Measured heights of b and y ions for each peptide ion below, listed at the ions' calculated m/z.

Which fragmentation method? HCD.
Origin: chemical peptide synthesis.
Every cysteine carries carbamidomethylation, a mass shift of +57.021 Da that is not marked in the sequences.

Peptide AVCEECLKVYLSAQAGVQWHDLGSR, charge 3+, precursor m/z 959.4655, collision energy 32
productMz=171.113, intensity=31, assignment=b2
productMz=175.119, intensity=50, assignment=y1
productMz=319.172, intensity=25, assignment=y3
productMz=331.143, intensity=28, assignment=b3
productMz=432.257, intensity=65, assignment=y4
productMz=547.283, intensity=43, assignment=y5
productMz=577.789, intensity=36, assignment=y10^2+
productMz=589.229, intensity=18, assignment=b5
productMz=613.307, intensity=29, assignment=y11^2+
productMz=684.342, intensity=84, assignment=y6
productMz=756.371, intensity=20, assignment=y14^2+
productMz=762.365, intensity=17, assignment=b13^2+
productMz=812.913, intensity=18, assignment=y15^2+
productMz=862.343, intensity=19, assignment=b7
productMz=870.422, intensity=100, assignment=y7
productMz=894.445, intensity=30, assignment=y16^2+
productMz=998.480, intensity=95, assignment=y8
productMz=1089.507, intensity=37, assignment=b9
productMz=1097.549, intensity=31, assignment=y9
productMz=1154.570, intensity=86, assignment=y10
productMz=1165.556, intensity=53, assignment=b20^2+
productMz=1225.607, intensity=58, assignment=y11
productMz=1273.626, intensity=19, assignment=y22^2+
productMz=1353.642, intensity=50, assignment=y23^2+
productMz=1353.666, intensity=50, assignment=y12
productMz=1365.654, intensity=25, assignment=b11
productMz=1424.703, intensity=23, assignment=y13
productMz=1511.735, intensity=44, assignment=y14

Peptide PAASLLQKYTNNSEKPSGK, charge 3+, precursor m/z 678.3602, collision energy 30
productMz=147.113, intensity=15, assignment=y1
productMz=169.097, intensity=74, assignment=b2
productMz=204.134, intensity=15, assignment=y2
productMz=240.134, intensity=54, assignment=b3
productMz=327.166, intensity=23, assignment=b4
productMz=388.219, intensity=56, assignment=y4
productMz=440.250, intensity=11, assignment=b5
productMz=516.314, intensity=9, assignment=y5
productMz=553.334, intensity=12, assignment=b6
productMz=676.844, intensity=13, assignment=y12^2+
productMz=681.393, intensity=11, assignment=b7
productMz=740.873, intensity=18, assignment=y13^2+
productMz=797.415, intensity=40, assignment=y14^2+
productMz=823.431, intensity=15, assignment=b15^2+
productMz=846.432, intensity=15, assignment=y8
productMz=853.957, intensity=26, assignment=y15^2+
productMz=897.473, intensity=41, assignment=y16^2+
productMz=932.992, intensity=100, assignment=y17^2+
productMz=960.474, intensity=28, assignment=y9
productMz=968.510, intensity=90, assignment=y18^2+
productMz=1061.522, intensity=21, assignment=y10
productMz=1224.585, intensity=22, assignment=y11

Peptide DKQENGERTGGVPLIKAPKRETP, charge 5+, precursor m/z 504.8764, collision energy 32
productMz=116.071, intensity=27, assignment=y1
productMz=244.129, intensity=10, assignment=b2
productMz=315.682, intensity=1, assignment=y5^2+
productMz=347.213, intensity=1, assignment=y9^3+
productMz=364.208, intensity=6, assignment=y6^2+
productMz=372.188, intensity=5, assignment=b3
productMz=384.908, intensity=4, assignment=y10^3+
productMz=391.515, intensity=1, assignment=b11^3+
productMz=399.727, intensity=6, assignment=y7^2+
productMz=417.259, intensity=100, assignment=y11^3+
productMz=463.775, intensity=22, assignment=y8^2+
productMz=479.223, intensity=2, assignment=b8^2+
productMz=501.230, intensity=4, assignment=b4
productMz=502.262, intensity=3, assignment=y4
productMz=520.317, intensity=40, assignment=y9^2+
productMz=529.747, intensity=4, assignment=b9^2+
productMz=558.257, intensity=5, assignment=b10^2+
productMz=576.859, intensity=40, assignment=y10^2+
productMz=586.768, intensity=83, assignment=b11^2+
productMz=625.385, intensity=76, assignment=y11^2+
productMz=630.357, intensity=4, assignment=y5
productMz=636.034, intensity=6, assignment=y18^3+
productMz=636.302, intensity=39, assignment=b12^2+
productMz=672.295, intensity=3, assignment=b6
productMz=674.048, intensity=2, assignment=y19^3+
productMz=684.829, intensity=2, assignment=b13^2+
productMz=727.410, intensity=24, assignment=y6
productMz=741.371, intensity=3, assignment=b14^2+
productMz=798.447, intensity=19, assignment=y7
productMz=801.337, intensity=4, assignment=b7
productMz=926.542, intensity=9, assignment=y8
productMz=1039.626, intensity=3, assignment=y9
productMz=1152.710, intensity=1, assignment=y10
productMz=1172.529, intensity=2, assignment=b11

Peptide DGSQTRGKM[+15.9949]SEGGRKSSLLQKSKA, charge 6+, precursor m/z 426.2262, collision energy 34
productMz=173.056, intensity=37, assignment=b2
productMz=217.142, intensity=8, assignment=y4^2+
productMz=218.150, intensity=41, assignment=y2
productMz=281.171, intensity=7, assignment=y5^2+
productMz=305.182, intensity=90, assignment=y3
productMz=337.713, intensity=16, assignment=y6^2+
productMz=433.277, intensity=100, assignment=y4
productMz=453.940, intensity=55, assignment=y13^3+
productMz=496.955, intensity=22, assignment=y14^3+
productMz=525.965, intensity=47, assignment=y15^3+
productMz=561.336, intensity=51, assignment=y5
productMz=674.420, intensity=19, assignment=y6
productMz=680.407, intensity=20, assignment=y13^2+
productMz=788.444, intensity=11, assignment=y15^2+

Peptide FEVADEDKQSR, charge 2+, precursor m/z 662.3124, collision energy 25
productMz=175.119, intensity=3, assignment=y1
productMz=262.151, intensity=5, assignment=y2
productMz=277.118, intensity=75, assignment=b2
productMz=376.187, intensity=25, assignment=b3
productMz=381.691, intensity=1, assignment=y6^2+
productMz=390.210, intensity=7, assignment=y3
productMz=439.204, intensity=4, assignment=y7^2+
productMz=447.224, intensity=7, assignment=b4
productMz=474.723, intensity=21, assignment=y8^2+
productMz=518.305, intensity=17, assignment=y4
productMz=524.257, intensity=100, assignment=y9^2+
productMz=562.251, intensity=7, assignment=b5
productMz=588.778, intensity=21, assignment=y10^2+
productMz=633.331, intensity=10, assignment=y5
productMz=691.293, intensity=2, assignment=b6
productMz=762.374, intensity=16, assignment=y6
productMz=806.320, intensity=5, assignment=b7
productMz=877.401, intensity=27, assignment=y7
productMz=934.415, intensity=1, assignment=b8
productMz=948.438, intensity=42, assignment=y8
productMz=1047.506, intensity=27, assignment=y9
productMz=1062.474, intensity=2, assignment=b9
productMz=1149.506, intensity=2, assignment=b10
productMz=1176.549, intensity=1, assignment=y10

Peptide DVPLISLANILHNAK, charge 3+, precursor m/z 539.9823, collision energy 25
productMz=147.113, intensity=1, assignment=y1
productMz=215.103, intensity=15, assignment=b2
productMz=218.150, intensity=1, assignment=y2
productMz=235.130, intensity=1, assignment=y4^2+
productMz=291.672, intensity=1, assignment=y5^2+
productMz=312.155, intensity=1, assignment=b3
productMz=332.193, intensity=1, assignment=y3
productMz=348.214, intensity=1, assignment=y6^2+
productMz=405.235, intensity=1, assignment=y7^2+
productMz=425.239, intensity=1, assignment=b4
productMz=440.754, intensity=1, assignment=y8^2+
productMz=469.252, intensity=5, assignment=y4
productMz=497.296, intensity=1, assignment=y9^2+
productMz=540.812, intensity=7, assignment=y10^2+
productMz=582.336, intensity=5, assignment=y5
productMz=597.354, intensity=19, assignment=y11^2+
productMz=653.896, intensity=7, assignment=y12^2+
productMz=695.420, intensity=2, assignment=y6
productMz=702.422, intensity=100, assignment=y13^2+
productMz=809.463, intensity=2, assignment=y7
productMz=809.477, intensity=2, assignment=b8
productMz=880.500, intensity=3, assignment=y8
productMz=993.584, intensity=1, assignment=y9
productMz=1080.616, intensity=3, assignment=y10
productMz=1193.700, intensity=2, assignment=y11

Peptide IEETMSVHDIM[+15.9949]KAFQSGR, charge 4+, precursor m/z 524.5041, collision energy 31
productMz=175.119, intensity=22, assignment=y1
productMz=243.134, intensity=76, assignment=b2
productMz=319.172, intensity=19, assignment=y3
productMz=397.219, intensity=14, assignment=y7^2+
productMz=435.884, intensity=19, assignment=y11^3+
productMz=447.231, intensity=38, assignment=y4
productMz=470.737, intensity=8, assignment=y8^2+
productMz=497.917, intensity=22, assignment=y13^3+
productMz=527.279, intensity=23, assignment=y9^2+
productMz=541.597, intensity=17, assignment=y14^3+
productMz=575.280, intensity=34, assignment=y15^3+
productMz=584.793, intensity=36, assignment=y10^2+
productMz=594.299, intensity=100, assignment=y5
productMz=618.294, intensity=29, assignment=y16^3+
productMz=653.322, intensity=78, assignment=y11^2+
productMz=661.308, intensity=21, assignment=y17^3+
productMz=665.337, intensity=88, assignment=y6
productMz=702.856, intensity=26, assignment=y12^2+
productMz=746.372, intensity=77, assignment=y13^2+
productMz=793.432, intensity=34, assignment=y7
productMz=811.893, intensity=36, assignment=y14^2+
productMz=862.416, intensity=41, assignment=y15^2+
productMz=940.467, intensity=8, assignment=y8
productMz=1053.551, intensity=6, assignment=y9
productMz=1168.578, intensity=6, assignment=y10